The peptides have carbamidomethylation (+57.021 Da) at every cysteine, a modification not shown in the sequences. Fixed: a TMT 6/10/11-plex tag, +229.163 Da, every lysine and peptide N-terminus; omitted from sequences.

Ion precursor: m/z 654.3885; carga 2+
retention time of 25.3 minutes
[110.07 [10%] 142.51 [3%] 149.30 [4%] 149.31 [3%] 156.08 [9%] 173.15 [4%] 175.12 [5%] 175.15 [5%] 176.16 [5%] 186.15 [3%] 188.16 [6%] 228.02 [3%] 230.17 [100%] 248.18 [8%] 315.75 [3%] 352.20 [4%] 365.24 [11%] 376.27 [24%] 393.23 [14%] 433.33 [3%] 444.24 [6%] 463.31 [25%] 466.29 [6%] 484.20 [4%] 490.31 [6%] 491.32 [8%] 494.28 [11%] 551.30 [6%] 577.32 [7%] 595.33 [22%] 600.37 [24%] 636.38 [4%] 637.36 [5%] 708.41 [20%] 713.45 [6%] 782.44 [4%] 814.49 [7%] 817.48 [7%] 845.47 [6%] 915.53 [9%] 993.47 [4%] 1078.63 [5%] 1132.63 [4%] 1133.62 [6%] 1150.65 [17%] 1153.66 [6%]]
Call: YTTLHSK (secure)
Mods: only the fixed ones
Calculated monoisotopic mass: 1306.7651 Da
Matched intensity: 66%
Protein match: Microtubule-actin cross-linking factor 1, isoforms 1/2/3/4 (Macf1, Q9QXZ0)
Position in protein: 3942-3948
Organism: Mus musculus
Order taken from the database: none
Peak identities:
110.07,H immonium
230.17,whole tag
352.20,TLH internal
365.24,a1
376.27,y1
393.23,b1
463.31,y2
466.29,a2
494.28,b2
577.32,b3-H2O
595.33,b3
600.37,y3
708.41,b4
713.45,y4
814.49,y5
845.47,b5
915.53,y6

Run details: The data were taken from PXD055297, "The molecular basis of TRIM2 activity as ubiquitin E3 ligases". Organisms in this study: Homo sapiens and Mus musculus. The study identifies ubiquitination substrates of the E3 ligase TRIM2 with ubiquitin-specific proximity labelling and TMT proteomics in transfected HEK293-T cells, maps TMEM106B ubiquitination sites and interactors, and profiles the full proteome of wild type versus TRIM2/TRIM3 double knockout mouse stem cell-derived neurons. Experimental condition: method: TMT isobaric labelling, high pH reversed-phase fractionation, nanoLC-MS/MS DDA; fraction: fraction 3. Peptides were generated by digestion with trypsin. MS/MS fragmentation: HCD.